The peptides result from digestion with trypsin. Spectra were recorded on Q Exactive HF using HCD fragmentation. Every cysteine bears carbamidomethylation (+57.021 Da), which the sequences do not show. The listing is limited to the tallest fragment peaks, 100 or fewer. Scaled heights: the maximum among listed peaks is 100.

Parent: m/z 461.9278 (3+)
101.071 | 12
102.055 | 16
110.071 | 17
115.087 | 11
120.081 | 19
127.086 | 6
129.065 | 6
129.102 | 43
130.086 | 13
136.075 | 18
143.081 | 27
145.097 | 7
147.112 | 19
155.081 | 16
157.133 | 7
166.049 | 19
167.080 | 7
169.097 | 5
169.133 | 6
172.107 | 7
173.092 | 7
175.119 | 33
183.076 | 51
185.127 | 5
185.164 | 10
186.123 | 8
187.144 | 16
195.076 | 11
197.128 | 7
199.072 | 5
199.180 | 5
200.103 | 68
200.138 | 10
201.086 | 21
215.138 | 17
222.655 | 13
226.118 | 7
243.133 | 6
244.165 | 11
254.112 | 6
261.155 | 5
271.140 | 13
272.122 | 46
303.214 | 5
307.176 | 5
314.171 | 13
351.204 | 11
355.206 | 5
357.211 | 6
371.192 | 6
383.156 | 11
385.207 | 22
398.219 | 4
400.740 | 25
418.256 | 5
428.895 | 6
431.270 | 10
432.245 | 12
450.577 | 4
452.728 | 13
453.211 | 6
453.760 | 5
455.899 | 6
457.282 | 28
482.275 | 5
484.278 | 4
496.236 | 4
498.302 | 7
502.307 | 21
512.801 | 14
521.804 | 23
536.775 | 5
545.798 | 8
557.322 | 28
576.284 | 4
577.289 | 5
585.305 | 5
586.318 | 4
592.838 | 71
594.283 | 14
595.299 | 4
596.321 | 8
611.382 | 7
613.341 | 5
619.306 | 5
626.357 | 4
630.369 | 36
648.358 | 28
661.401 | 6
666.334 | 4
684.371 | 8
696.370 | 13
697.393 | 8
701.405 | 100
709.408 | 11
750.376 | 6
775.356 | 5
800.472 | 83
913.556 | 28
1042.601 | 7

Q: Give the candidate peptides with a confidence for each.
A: AQAAEIVAQAQKR
Posterior probability: 99%

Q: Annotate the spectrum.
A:
mz,ion
175.119,y1
303.214,y2
431.270,y3
502.307,y4
630.369,y5
701.405,y6
351.204,y6^2
800.472,y7
400.740,y7^2
913.556,y8
457.282,y8^2
1042.601,y9
521.804,y9^2
557.322,y10^2
592.838,y11^2
200.103,b2
271.140,b3
613.341,y5-NH3
307.176,y5-NH3^2
684.371,y6-NH3
512.801,y9-H2O^2
648.358,y12-NH3^2
183.076,b2-NH3
254.112,b3-NH3
453.211,b5-H2O
596.321,b12-H2O^2
172.107,a2
115.087,internal-AA-CO
143.081,internal-AA
173.092,internal-AE-CO
201.086,internal-AE
215.138,internal-EI-CO
243.133,internal-EI
272.122,internal-AAE
314.171,internal-AEI
385.207,internal-AAEI
101.071,immonium Q
102.055,immonium E